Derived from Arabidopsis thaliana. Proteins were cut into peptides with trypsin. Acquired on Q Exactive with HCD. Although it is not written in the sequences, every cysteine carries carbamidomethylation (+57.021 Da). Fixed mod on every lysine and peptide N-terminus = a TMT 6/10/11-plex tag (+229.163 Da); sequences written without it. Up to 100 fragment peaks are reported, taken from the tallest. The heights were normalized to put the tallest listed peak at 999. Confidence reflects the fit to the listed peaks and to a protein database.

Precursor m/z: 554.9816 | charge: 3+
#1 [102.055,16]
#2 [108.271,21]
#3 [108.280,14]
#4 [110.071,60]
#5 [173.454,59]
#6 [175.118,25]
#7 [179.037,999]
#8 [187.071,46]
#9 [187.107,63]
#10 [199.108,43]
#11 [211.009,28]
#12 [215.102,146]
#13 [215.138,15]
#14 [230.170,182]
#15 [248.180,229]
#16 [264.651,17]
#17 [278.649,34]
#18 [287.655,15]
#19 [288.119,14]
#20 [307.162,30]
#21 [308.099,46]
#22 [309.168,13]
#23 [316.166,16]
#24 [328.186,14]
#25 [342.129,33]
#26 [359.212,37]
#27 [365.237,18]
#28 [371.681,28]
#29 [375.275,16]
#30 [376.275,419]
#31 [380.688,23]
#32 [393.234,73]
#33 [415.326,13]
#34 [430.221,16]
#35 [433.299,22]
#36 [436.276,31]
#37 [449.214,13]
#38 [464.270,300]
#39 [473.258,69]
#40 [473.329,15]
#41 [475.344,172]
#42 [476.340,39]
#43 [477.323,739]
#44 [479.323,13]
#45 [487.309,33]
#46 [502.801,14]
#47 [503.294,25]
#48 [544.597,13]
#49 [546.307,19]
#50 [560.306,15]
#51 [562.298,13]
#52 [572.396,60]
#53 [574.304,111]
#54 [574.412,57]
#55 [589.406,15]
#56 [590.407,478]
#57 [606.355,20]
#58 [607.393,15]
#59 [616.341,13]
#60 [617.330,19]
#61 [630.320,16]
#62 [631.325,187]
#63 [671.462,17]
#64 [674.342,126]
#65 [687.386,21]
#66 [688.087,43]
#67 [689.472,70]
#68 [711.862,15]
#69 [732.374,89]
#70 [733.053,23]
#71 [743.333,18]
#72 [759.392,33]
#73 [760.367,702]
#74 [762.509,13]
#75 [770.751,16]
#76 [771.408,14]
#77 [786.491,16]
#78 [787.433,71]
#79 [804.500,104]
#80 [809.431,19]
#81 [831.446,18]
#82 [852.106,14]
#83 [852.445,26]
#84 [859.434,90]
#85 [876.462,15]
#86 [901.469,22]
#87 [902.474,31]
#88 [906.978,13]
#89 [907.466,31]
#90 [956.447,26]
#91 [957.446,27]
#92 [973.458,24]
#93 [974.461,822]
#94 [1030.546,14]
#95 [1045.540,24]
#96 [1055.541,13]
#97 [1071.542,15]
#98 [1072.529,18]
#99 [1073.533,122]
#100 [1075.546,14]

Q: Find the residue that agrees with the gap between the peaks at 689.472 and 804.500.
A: With a residue mass of 115.027, aspartate (D) matches the gap of 115.028.

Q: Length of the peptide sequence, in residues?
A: 11 residues.

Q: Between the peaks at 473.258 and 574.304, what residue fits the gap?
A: Gap 101.046: threonine (T), residue mass 101.048.

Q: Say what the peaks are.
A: 102.055 [imm E] | 187.071 [GE internal] | 187.107 [VD-CO internal] | 215.102 [VD internal] | 215.138 [LT internal] | 230.170 [whole tag] | 288.119 [TGE internal] | 328.186 [DVL internal] | 359.212 [b1] | 376.275 [y1] | 473.258 [b2] | 477.323 [y2] | 546.307 [a3] | 572.396 [y3-H2O] | 574.304 [b3] | 590.407 [y3] | 631.325 [b4] | 671.462 [y4-H2O] | 689.472 [y4] | 732.374 [a5] | 743.333 [b5-NH3] | 760.367 [b5] | 786.491 [y5-H2O] | 804.500 [y5] | 831.446 [a6] | 859.434 [b6] | 956.447 [b7-H2O] | 957.446 [b7-H2O iso1] | 974.461 [b7] | 1045.540 [a8] | 1073.533 [b8]

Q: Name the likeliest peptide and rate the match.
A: ENTGEVDVLTK - 99%